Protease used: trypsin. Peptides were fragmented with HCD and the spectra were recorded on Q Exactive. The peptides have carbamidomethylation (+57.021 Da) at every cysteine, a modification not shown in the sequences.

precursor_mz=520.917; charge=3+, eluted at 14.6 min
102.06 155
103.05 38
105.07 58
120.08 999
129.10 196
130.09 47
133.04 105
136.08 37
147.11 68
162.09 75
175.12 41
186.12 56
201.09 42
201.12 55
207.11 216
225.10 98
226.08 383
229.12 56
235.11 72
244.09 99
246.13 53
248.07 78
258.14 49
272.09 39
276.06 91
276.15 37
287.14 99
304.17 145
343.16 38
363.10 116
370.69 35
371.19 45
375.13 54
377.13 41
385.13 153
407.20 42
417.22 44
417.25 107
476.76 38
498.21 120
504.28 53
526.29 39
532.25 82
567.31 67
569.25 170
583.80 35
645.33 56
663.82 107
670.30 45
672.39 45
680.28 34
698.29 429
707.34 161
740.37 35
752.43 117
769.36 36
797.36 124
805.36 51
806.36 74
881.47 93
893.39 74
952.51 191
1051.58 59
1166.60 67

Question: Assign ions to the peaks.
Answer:
immonium F 120.08
a2 207.11
y1-H2O 129.10
y8 952.51
y12 2+ 707.34
immonium E 102.06
y6 752.43
int. SCD 363.10
y11 2+ 663.82
immonium C(cam) 133.04
y7 881.47
b2 235.11
y1 147.11
y10 1166.60
y4 567.31
y9 1051.58
int. CDV 375.13
y2-H2O 258.14
y1-NH3 130.09
b3-H2O 377.13
y9 2+ 526.29
y8 2+ 476.76
immonium Y 136.08
y2 276.15
y10 2+ 583.80

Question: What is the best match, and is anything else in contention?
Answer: FSCDVAEGKYKEK [99%]

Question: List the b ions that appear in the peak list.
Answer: b2.

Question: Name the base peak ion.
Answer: m/z 120.08 is assigned as immonium F, that is, the immonium ion of phenylalanine.

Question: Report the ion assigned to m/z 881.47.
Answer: At m/z 881.47: y7, corresponding to the last 7 residues (EGKYKEK), charge 1+.